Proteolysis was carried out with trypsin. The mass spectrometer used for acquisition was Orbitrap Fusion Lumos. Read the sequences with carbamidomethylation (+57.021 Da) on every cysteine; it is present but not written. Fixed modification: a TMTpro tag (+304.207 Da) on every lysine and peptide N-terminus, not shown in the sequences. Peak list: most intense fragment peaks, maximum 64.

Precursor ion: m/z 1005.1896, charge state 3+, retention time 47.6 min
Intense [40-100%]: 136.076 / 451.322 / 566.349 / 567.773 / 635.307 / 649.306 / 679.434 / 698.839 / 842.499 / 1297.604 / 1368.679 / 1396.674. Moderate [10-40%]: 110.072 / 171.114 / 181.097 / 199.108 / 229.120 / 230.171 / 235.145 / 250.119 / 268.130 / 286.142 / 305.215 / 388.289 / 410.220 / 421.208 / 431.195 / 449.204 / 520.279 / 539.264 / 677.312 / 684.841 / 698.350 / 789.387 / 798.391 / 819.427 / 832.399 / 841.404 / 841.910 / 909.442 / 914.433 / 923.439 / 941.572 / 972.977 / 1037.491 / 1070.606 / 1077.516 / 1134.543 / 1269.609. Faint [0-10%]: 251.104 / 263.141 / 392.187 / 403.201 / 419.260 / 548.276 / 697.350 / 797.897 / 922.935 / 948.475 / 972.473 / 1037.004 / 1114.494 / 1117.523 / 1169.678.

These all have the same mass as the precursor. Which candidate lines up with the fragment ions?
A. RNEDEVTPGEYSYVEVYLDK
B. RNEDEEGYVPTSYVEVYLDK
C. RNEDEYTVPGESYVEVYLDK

B, which is RNEDEEGYVPTSYVEVYLDK. Ion matches (b and y): 15 for A, 23 for B and 15 for C.

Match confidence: high, 99%
What each peak is: b8²⁺ = 649.31 | y1 = 451.32 | y2 = 566.35 | y4 = 842.50 | Y immonium = 136.08 | b9²⁺ = 698.84 | y3 = 679.43 | a9 = 1368.68 | b9 = 1396.67 | b8 = 1297.60 | b7²⁺ = 567.77 | a8 = 1269.61 | b4 = 819.43 | int(PTS-H2O) = 268.13 | b7 = 1134.54 | y5 = 941.57 | tag ion = 305.22 | y6 = 1070.61 | b13-NH3²⁺ = 914.43 | b12-H2O²⁺ = 832.40 | b12²⁺ iso1 = 841.91 | int(VE) = 229.12 | int(PTS) = 286.14 | b4²⁺ = 410.22 | b6 = 1077.52 | int(EGYV) = 449.20 | int(YV-CO) = 235.15 | int(PT) = 199.11 | b12²⁺ = 841.40 | int(PT-H2O) = 181.10 | int(PT-CO) = 171.11 | b14²⁺ iso1 = 972.98 | b13²⁺ iso1 = 923.44 | b6²⁺ = 539.26 | b11²⁺ = 797.90 | b5 = 948.48 | int(YV) = 263.14 | int(PTSYV) = 548.28 | int(SY) = 251.10 | b15²⁺ = 1037.00 | y7 = 1169.68 | b13²⁺ = 922.94 | int(YVE) = 392.19 | b14²⁺ = 972.47 | b7-NH3 = 1117.52